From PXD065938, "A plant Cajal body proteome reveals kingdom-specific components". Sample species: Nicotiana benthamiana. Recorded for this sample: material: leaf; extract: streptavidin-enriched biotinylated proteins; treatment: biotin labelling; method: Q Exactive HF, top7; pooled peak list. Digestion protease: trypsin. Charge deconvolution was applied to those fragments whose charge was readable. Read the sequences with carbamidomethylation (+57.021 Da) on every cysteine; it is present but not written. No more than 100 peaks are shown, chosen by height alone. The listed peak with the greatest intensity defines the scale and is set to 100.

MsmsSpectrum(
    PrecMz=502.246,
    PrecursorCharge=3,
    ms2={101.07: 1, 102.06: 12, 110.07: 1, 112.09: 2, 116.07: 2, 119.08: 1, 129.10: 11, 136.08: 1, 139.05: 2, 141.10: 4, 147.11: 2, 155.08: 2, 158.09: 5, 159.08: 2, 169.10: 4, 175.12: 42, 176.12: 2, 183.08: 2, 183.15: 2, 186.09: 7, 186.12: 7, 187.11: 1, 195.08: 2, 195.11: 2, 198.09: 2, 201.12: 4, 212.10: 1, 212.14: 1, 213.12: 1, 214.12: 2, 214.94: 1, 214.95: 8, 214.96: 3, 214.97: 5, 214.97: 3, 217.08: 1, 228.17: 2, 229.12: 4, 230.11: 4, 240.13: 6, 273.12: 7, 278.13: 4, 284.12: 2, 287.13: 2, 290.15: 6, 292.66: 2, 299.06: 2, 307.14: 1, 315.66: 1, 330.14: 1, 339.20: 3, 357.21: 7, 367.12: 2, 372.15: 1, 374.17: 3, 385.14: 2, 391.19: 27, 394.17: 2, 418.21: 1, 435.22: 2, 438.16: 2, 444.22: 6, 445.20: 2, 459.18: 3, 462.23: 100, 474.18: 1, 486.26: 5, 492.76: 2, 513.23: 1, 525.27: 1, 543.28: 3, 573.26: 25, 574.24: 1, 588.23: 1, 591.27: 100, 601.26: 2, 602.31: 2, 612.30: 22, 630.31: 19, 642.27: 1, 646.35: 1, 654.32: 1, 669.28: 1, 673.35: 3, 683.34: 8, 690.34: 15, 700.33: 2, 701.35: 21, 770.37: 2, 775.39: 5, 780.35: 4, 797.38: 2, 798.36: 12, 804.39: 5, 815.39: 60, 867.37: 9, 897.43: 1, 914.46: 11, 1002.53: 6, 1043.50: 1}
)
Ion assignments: 102.06: immonium E; 112.09: immonium R-NH3; 158.09: y1-NH3+; 159.08: int SA; 175.12: y1+; 176.12: y1+ isotope; 186.09: int AN; 186.12: int NV-CO; 201.12: int VE-CO; 214.12: int NV; 217.08: int TD; 228.17: b2+; 229.12: int VE; 273.12: y2-NH3+; 287.13: y5-H2O++; 290.15: y2+; 307.14: b6-NH3++; 315.66: b6++; 330.14: int GSAN; 339.20: b3-H2O+; 357.21: b3+; 374.17: y3-NH3+; 391.19: y3+; 444.22: y4-H2O+; 445.20: y4-NH3+; 462.23: y4+; 486.26: b4+; 525.27: b5-H2O+; 543.28: b5+; 573.26: y5-H2O+; 574.24: y5-NH3+; 591.27: y5+; 602.31: a6+; 612.30: b6-H2O+; 630.31: b6+; 673.35: a7+; 683.34: b7-H2O+; 690.34: y6+; 701.35: b7+; 797.38: b8-H2O+; 798.36: b8-NH3+; 804.39: y7+; 815.39: b8+; 897.43: b9-NH3+; 914.46: b9+; 1043.50: b10+
Proposed peptide: KVEEGSANVEATDR (99%)
Chemical formula: C60H101N19O26
Calculated mass: 1503.7165 Da
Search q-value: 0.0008